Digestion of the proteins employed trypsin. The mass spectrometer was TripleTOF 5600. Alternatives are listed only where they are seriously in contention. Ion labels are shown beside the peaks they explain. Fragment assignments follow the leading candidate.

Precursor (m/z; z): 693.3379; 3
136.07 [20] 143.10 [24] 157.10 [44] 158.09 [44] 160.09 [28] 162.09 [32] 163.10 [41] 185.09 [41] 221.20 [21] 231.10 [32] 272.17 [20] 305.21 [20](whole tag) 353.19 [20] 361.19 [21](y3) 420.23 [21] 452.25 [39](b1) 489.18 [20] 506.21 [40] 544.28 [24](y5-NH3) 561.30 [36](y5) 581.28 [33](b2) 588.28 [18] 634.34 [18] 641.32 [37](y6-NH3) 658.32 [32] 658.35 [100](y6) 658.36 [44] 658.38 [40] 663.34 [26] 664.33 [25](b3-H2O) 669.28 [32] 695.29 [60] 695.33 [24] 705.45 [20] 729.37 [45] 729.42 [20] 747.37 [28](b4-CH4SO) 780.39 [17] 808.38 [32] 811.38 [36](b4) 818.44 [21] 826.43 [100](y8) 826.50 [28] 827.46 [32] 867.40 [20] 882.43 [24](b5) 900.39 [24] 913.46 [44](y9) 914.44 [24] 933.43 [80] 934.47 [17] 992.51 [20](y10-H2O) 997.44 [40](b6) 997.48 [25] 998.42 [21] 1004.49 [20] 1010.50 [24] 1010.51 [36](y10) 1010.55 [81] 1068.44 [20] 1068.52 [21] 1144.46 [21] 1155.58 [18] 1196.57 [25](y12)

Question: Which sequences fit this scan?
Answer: [+304.2054]-M[+15.9949]ETEADAPSPAPSLGER [0.99]

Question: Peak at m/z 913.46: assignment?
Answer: mz=913.46; ion=y9; description=the last 9 residues (SPAPSLGER), charge 1+

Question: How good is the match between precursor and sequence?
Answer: The calculated m/z equals 693.3386; accordingly, the error equals -1.0 ppm.

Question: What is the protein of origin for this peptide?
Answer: DNA helicase (CHD3, A0ABI8AHQ1), residues 1650 to 1666.